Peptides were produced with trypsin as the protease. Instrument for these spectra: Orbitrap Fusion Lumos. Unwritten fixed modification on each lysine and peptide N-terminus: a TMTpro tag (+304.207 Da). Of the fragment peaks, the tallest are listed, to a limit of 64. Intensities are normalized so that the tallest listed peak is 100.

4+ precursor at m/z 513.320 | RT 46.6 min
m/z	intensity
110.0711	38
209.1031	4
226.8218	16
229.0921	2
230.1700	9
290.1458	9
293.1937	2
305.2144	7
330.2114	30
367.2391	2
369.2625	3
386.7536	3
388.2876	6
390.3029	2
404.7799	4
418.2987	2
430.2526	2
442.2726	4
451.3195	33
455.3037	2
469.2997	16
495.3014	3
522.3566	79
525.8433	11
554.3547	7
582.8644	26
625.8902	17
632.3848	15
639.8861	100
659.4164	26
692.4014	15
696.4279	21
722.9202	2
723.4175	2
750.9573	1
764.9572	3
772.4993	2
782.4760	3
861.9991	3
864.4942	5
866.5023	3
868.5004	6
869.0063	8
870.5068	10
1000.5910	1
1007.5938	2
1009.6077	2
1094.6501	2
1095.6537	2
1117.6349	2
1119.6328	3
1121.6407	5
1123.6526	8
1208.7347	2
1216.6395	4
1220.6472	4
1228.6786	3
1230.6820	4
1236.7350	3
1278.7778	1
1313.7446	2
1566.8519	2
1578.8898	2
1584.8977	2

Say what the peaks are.
451.3195 y1 | 522.3566 y2 | 659.4164 y3 | 330.2114 y3++ | 772.4993 y4 | 386.7536 y4++ | 1000.5910 y7 | 1313.7446 y10 | 369.2625 b1++ | 404.7799 b2++ | 469.2997 b3++ | 525.8433 b4++ | 554.3547 b5++ | 582.8644 b6++ | 639.8861 b7++ | 696.4279 b8++ | 764.9572 b9++ | 209.1031 int. HA | 229.0921 int. GGN | 110.0711 imm H | 305.2144 tag ion

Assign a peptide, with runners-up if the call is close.
KAELGGNIHAK 99%

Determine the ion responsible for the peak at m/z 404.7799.
It is b2++ at m/z 404.7799: the first 2 residues (KA), charge 2+.

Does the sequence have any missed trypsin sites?
1, located after K1.

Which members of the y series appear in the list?
y1, y2, y3, y4, y7 and y10.